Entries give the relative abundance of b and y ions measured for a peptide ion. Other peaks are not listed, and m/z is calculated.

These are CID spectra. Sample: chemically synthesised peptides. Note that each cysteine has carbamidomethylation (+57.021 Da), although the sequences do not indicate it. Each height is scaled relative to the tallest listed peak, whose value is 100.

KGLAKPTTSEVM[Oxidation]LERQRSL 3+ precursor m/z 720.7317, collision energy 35
219.134  0.1% <y2>
252.150  0.2% <y4++>
298.200  0.1% <b6++>
299.208  1.4% <b3>
330.201  7.4% <y5++>
370.245  11.0% <b4>
375.235  0.5% <y3>
399.248  0.2% <b8++>
442.764  0.5% <b9++>
451.264  0.4% <y7++>
498.340  16.2% <b5>
503.294  1.3% <y4>
507.285  0.4% <b10++>
524.782  0.9% <y8++>
574.316  6.9% <y9++>
595.393  1.1% <b6>
630.337  0.8% <b12++>
638.838  1.8% <y10++>
659.395  6.0% <y5>
682.354  1.1% <y11++>
686.879  0.5% <b13++>
696.440  0.7% <b7>
732.877  0.9% <y12++>
751.400  1.7% <b14++>
783.401  2.8% <y13++>
788.437  0.5% <y6>
797.488  1.1% <b8>
829.451  1.8% <b15++>
831.928  100.0% <y14++>
884.520  1.2% <b9>
893.480  0.9% <b16++>
895.975  9.1% <y15++>
901.521  1.1% <y7>
931.494  27.6% <y16++>
971.531  0.1% <b17++>
988.036  5.3% <y17++>
1013.563  3.7% <b10>
1016.546  21.8% <y18++>
1048.557  0.1% <y8>
1112.631  0.8% <b11>
1147.625  0.6% <y9>
1259.666  0.1% <b12>
1276.668  0.1% <y10>
1501.793  1.3% <b14>

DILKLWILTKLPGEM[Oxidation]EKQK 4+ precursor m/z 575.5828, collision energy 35
178.108  0.3% <y4+++>
202.137  3.8% <y3++>
227.120  2.8% <y5+++>
229.118  15.4% <b2>
270.134  2.5% <y6+++>
275.171  3.8% <y2>
289.141  0.6% <y7+++>
292.194  0.5% <b5++>
321.492  0.3% <y8+++>
340.176  11.0% <y5++>
342.202  7.4% <b3>
359.187  2.9% <y9+++>
385.234  3.7% <b6++>
401.885  4.7% <y10+++>
403.266  6.3% <y3>
408.929  4.5% <b10+++>
433.208  4.8% <y7++>
435.567  13.2% <y11+++>
441.776  7.6% <b7++>
446.623  6.3% <b11+++>
470.297  5.3% <b4>
473.262  25.5% <y12+++>
481.734  39.5% <y8++>
497.981  7.9% <b13+++>
498.318  7.9% <b8++>
532.309  14.0% <y4>
538.276  48.6% <y9++>
548.842  20.3% <b9++>
572.983  0.2% <y14+++>
583.381  6.7% <b5>
590.007  3.8% <b15+++>
602.324  19.9% <y10++>
612.889  5.6% <b10++>
652.848  39.4% <y11++>
653.376  61.8% <y16+++>
669.431  31.6% <b11++>
675.720  7.4% <b17+++>
679.344  14.4% <y5>
691.071  100.0% <y17+++>
709.390  85.3% <y12++>
718.406  10.6% <b18+++>
728.766  8.8% <y18+++>
746.469  3.7% <b13++>
765.932  16.4% <y13++>
769.461  43.9% <b6>
808.387  3.2% <y6>
858.971  26.4% <y14++>
865.408  6.7% <y7>
882.545  29.3% <b7>
884.508  5.2% <b15++>
915.513  25.5% <y15++>
949.029  2.7% <b16++>
962.461  22.4% <y8>
979.561  5.3% <y16++>
995.629  8.2% <b8>
1013.076  3.3% <b17++>
1075.545  5.0% <y9>
1092.645  0.2% <y18++>
1096.677  4.9% <b9>
1224.771  1.4% <b10>
1304.688  0.2% <y11>
1337.855  1.4% <b11>
1434.908  0.4% <b12>

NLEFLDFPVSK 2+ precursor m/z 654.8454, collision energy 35
228.134  27.9% <b2>
234.145  13.7% <y2>
289.171  0.5% <y5++>
333.213  2.5% <y3>
346.684  0.2% <y6++>
357.177  25.2% <b3>
403.226  1.1% <y7++>
430.266  42.1% <y4>
476.761  4.2% <y8++>
504.245  21.3% <b4>
541.282  5.6% <y9++>
577.334  39.3% <y5>
597.824  11.2% <y10++>
617.329  28.3% <b5>
692.361  51.4% <y6>
732.356  22.7% <b6>
805.445  52.7% <y7>
879.425  26.3% <b7>
952.514  96.2% <y8>
976.477  3.8% <b8>
1075.546  32.7% <b9>
1081.556  100.0% <y9>
1162.578  6.0% <b10>
1194.641  0.8% <y10>

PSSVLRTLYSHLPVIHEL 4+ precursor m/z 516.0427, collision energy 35
185.092  2.4% <b2>
256.147  0.6% <y4++>
261.145  3.5% <y2>
272.124  1.7% <b3>
348.866  0.7% <y9+++>
354.208  57.0% <y6++>
371.193  1.9% <b4>
371.216  1.9% <b7++>
398.203  5.4% <y3>
403.221  10.1% <y10+++>
410.750  11.5% <y7++>
414.559  54.3% <b11+++>
452.254  82.4% <b12+++>
474.598  3.8% <y12+++>
479.279  12.4% <y8++>
484.277  10.6% <b5>
484.605  10.6% <b13+++>
511.287  1.4% <y4>
552.806  2.4% <b10++>
555.323  1.5% <b15+++>
564.326  6.6% <y14+++>
597.349  2.5% <y15+++>
601.009  14.2% <b16+++>
604.327  3.0% <y10++>
610.356  6.2% <y5>
621.336  100.0% <b11++>
626.360  15.1% <y16+++>
640.378  2.9% <b6>
644.023  5.3% <b17+++>
655.370  22.4% <y17+++>
660.869  5.0% <y11++>
677.878  45.5% <b12++>
707.409  72.5% <y6>
711.393  1.1% <y12++>
726.404  1.3% <b13++>
741.425  1.5% <b7>
775.938  1.4% <b14++>
789.444  7.7% <y13++>
820.493  2.9% <y7>
832.480  11.9% <b15++>
854.509  0.9% <b8>
895.520  0.6% <y15++>
965.531  0.1% <b17++>
982.552  1.0% <y17++>
1017.573  1.5% <b9>
1104.605  1.8% <b10>
1241.664  0.4% <b11>
1354.748  0.6% <b12>